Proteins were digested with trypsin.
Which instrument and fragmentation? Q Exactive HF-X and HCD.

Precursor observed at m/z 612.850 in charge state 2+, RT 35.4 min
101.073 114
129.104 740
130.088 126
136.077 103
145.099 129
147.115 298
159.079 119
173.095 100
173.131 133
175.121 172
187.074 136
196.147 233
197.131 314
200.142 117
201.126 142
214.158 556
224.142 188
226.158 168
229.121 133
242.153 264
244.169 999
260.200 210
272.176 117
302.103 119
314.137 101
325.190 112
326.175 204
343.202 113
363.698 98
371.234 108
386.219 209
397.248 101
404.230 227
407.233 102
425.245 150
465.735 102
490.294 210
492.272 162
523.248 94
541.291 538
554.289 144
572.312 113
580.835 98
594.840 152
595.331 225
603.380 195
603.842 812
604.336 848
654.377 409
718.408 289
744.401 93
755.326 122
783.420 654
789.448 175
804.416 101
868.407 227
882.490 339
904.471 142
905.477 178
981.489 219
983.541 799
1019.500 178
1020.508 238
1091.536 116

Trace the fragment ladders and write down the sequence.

The precursor appears at m/z 612.850 with charge 2+; its neutral mass is 1223.685 Da.

From the C-terminus, the y series, with water plus one proton (19.018) as its origin:
y1 175.121: +156.103 = R
y3 404.230: +229.109 = perhaps Q + T (order unknown)
y4 541.291: +137.061 = H
y5 654.377: +113.086 = L/I
y6 783.420: +129.043 = E
y7 882.490: +99.070 = V
y8 983.541: +101.051 = T
Final y -> MH+: 241.15 = perhaps L/I + Q (order unknown)

Reading from the N-terminal end, the b series starts at a proton (1.007):
b2 242.153: +241.146 = perhaps L/I + Q (order unknown)
b3 343.202: +101.049 = T

Partial sequence: (241.146 Da)TVELH(229.109 Da)R. L stands for leucine or isoleucine, which have the same mass.

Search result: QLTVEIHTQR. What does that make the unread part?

The gap of 241.146 is QL, calculated 241.143.
The gap of 229.109 is TQ, calculated 229.106.
Total: 1223.662 Da calculated, 1223.685 Da from the precursor.

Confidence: strong
Interpreted peaks: a1 at 101.073; int(TV-28) at 173.131; y1 at 175.121; int(TV) at 201.126; a2 at 214.158; b2-18 at 224.142; int(VE) at 229.121; b2 at 242.153; b3-18 at 325.190; b3-17 at 326.175; b3 at 343.202; y3-18 at 386.219; y3 at 404.230; b4-17 at 425.245; y8(2+) at 492.272; y4 at 541.291; b5-17 at 554.289; precursor-18(2+) at 603.842; precursor-17(2+) at 604.336; y5 at 654.377; y6 at 783.420; y7 at 882.490; b8-17 at 905.477; y8 at 983.541
Looks chimeric with: KAKEDATADDADLTELK/3 at m/z 611.98, with y1 at 147.115; b2 at 200.142; y2 at 260.200; y4 at 490.294; b5 at 572.312; y5 at 603.380; y6 at 718.408; b7 at 744.401; y7 at 789.448; y8 at 904.471; y9 at 1019.500